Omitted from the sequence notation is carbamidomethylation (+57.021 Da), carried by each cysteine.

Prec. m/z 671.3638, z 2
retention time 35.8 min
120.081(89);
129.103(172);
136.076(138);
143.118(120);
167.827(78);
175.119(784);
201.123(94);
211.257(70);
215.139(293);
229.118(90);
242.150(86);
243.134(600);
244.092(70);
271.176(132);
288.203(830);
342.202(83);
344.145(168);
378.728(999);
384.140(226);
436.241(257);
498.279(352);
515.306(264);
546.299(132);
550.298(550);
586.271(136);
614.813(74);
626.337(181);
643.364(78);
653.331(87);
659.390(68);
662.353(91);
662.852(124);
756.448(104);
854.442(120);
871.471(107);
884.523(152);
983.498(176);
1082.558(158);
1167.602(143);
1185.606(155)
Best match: LEVEDIQPSRR
Confidence: very likely, 90%
Alternative assignments: none
Mods: none; Formula: C56H96N18O20; Precursor mass error: +6.1 ppm; Matched intensity: 71%; From protein: ABC-type transport system, ATP-binding protein (CD630_20680, Q188D7); Protein positions: 293-303; Organism: Clostridioides difficile
Peaks accounted for: 378.728: y6(2+) | 175.119: y1 | 243.134: b2 | 550.298: y9(2+) | 498.279: y4-17 | 215.139: a2 | 515.306: y4 | 436.241: y7(2+) | 626.337: y5-17 | 983.498: y8-17 | 344.145: internal VED | 1082.558: y9-17 | 1167.602: b10 | 586.271: b5 | 662.852: p-17(2+) | 854.442: y7-17 | 871.471: y7 | 756.448: y6 | 201.123: internal EV-28 | 662.353: p-18(2+) | 229.118: internal EV | 242.150: internal IQ | 342.202: b3 | 643.364: y5 | 614.813: y10(2+)

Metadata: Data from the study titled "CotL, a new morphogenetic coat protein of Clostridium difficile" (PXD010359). Species of origin: Clostridioides difficile 630. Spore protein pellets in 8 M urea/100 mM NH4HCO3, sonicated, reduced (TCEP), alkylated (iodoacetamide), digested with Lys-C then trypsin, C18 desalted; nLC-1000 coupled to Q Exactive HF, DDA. Sample conditions: strain: 630; material: spores; extract: total spore proteins, urea 8 M. For digestion, trypsin was used. Instrument = Q Exactive HF; fragmentation = HCD.